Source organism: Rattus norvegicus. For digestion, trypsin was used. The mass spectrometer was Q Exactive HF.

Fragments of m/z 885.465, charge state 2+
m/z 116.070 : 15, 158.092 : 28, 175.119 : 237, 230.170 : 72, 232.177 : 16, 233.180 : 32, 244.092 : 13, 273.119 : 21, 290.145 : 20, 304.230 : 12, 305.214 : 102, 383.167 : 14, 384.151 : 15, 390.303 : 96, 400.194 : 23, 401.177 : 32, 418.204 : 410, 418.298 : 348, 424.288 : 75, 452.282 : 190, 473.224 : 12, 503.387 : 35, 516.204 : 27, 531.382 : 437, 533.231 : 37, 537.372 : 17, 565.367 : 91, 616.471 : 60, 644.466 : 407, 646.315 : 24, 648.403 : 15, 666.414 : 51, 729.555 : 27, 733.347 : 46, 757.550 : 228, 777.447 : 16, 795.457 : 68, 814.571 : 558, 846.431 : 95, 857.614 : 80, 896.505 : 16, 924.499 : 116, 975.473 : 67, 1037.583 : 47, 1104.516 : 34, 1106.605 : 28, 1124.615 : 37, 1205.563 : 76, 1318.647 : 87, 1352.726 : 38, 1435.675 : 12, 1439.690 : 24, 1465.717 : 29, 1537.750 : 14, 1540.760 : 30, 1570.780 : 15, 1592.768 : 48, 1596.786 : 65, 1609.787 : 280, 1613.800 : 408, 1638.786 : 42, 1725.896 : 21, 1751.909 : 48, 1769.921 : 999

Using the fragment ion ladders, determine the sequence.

A neutral mass of 1768.915 Da follows from the precursor at m/z 885.465 with charge 2+.

y series from the C-terminal end, starting value H2O + H+ (19.018):
y1 175.119: +156.101 = R
y2 290.145: +115.026 = D
y3 418.204: +128.059 = Q
y4 533.231: +115.027 = D
y5 646.315: +113.084 = L/I
y6 733.347: +87.032 = S
y7 846.431: +113.084 = L/I
y8 975.473: +129.042 = E
y9 1104.516: +129.043 = E
y10 1205.563: +101.047 = T
y11 1318.647: +113.084 = L/I
From: last y ion; to: whole peptide (MH+); difference: 451.28 = F with the terminal +304.21

b fragments, read from the N-terminus, starting with one proton (1.007):
b1 452.282: +451.275 = F with the terminal +304.21
b2 565.367: +113.085 = L/I
b3 666.414: +101.047 = T
b4 795.457: +129.043 = E
b5 924.499: +129.042 = E
b6 1037.583: +113.084 = L/I
b7 1124.615: +87.032 = S
b9 1352.726: +228.111 = possibly D + L/I, or E + V, or M + P
End of the b ladder to MH+ - H2O: 399.19 = an unassigned stretch

Peptide match [TMTpro]-FLTEELSLDQDR; calc. mass 1768.917 Da. Note that the steps do not separate L from I.

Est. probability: 99%
Ions assigned: 175.119 is y1, 290.145 is y2, 418.204 is y3, 533.231 is y4, 646.315 is y5, 733.347 is y6, 846.431 is y7, 975.473 is y8, 1104.516 is y9, 1205.563 is y10, 1318.647 is y11, 452.282 is b1, 565.367 is b2, 666.414 is b3, 795.457 is b4, 924.499 is b5, 1037.583 is b6, 1124.615 is b7, 1352.726 is b9, 158.092 is y1-17, 273.119 is y2-17, 400.194 is y3-18, 401.177 is y3-17, 516.204 is y4-17, 648.403 is b3-18, 777.447 is b4-18, 1106.605 is b7-18, 424.288 is a1, 537.372 is a2, 896.505 is a5, 1769.921 is parent, 473.224 is int. LTEE, 305.214 is cleaved tag